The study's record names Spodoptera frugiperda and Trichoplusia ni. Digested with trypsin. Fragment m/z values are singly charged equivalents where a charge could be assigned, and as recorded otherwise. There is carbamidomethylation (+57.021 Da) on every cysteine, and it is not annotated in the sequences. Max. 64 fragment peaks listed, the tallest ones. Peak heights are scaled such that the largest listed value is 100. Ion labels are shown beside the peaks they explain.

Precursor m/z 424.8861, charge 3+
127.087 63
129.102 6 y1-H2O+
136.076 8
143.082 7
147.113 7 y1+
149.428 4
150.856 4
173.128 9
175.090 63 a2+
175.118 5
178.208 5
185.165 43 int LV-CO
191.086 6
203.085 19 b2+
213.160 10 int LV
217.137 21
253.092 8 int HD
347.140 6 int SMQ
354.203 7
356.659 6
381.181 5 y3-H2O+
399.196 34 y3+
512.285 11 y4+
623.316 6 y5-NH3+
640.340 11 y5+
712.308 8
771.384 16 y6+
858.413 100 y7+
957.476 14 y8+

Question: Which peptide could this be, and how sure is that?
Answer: {"AMLVSMQLHDK": "near certain"}

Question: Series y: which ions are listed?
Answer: y1, y3, y4, y5, y6, y7 and y8.

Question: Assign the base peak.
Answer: m/z 858.413: y7+, the last 7 residues (SMQLHDK), charge 1+.

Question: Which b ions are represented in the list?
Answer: b2.